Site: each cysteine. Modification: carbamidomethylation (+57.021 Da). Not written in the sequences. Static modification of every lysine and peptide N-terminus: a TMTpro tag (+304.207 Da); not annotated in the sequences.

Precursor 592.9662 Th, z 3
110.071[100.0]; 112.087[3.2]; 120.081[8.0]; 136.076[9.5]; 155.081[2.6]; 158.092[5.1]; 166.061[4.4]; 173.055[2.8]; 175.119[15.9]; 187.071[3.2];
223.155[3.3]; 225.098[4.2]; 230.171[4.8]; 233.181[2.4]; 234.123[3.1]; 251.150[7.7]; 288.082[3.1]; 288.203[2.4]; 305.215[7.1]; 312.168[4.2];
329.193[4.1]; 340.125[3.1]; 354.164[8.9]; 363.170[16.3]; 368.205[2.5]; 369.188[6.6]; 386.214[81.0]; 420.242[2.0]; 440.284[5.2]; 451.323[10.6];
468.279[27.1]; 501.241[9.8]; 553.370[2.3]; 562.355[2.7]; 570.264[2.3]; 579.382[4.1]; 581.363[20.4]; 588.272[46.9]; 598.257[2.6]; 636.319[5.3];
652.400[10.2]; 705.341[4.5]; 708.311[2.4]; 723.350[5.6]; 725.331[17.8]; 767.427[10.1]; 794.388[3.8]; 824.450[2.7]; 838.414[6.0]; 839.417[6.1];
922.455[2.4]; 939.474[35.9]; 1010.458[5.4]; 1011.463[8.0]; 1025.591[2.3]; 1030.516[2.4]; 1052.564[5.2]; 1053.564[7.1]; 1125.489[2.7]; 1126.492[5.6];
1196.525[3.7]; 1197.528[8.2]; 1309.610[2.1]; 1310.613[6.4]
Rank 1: YLADGDLHSDGPGR (99%)
Elemental formula: C70[13C]7H118N20[15N]2O26; Explained intensity: 83%; Bonds covered: 12 of 13; Source protein: Claspin (CLSPN, Q9HAW4); Residues: 1121-1134; Precursor neutral mass: 1775.877 Da
Ions assigned: imm H at 110.071; imm R-NH3 at 112.087; imm Y at 136.076; internal GP at 155.081; y1-NH3 at 158.092; internal DG at 173.055; y1 at 175.119; internal AD at 187.071; internal LH-CO at 223.155; internal HS at 225.098; internal LH at 251.150; internal DGD at 288.082; intact tag at 305.215; y3-NH3 at 312.168; y3 at 329.193; internal HSD at 340.125; y7-H2O^2 at 354.164; y7^2 at 363.170; y4-H2O at 368.205; y4-NH3 at 369.188; y4 at 386.214; a1 at 440.284; b1 at 468.279; y5 at 501.241; a2 at 553.370; y6-H2O at 570.264; b2 at 581.363; y6 at 588.272; b3 at 652.400; y7-NH3 at 708.311; y7 at 725.331; b4 at 767.427; b5 at 824.450; y8 at 838.414; y8 13C at 839.417; b6 at 939.474; y10 at 1010.458; b7 at 1052.564; y11 at 1125.489; y12 at 1196.525; y13 at 1309.610

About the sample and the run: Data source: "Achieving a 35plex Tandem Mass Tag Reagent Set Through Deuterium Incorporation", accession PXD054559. Sample from Homo sapiens. Conditions of this sample: material: cells. Enzyme used for proteolysis: trypsin. Peptides were fragmented with HCD.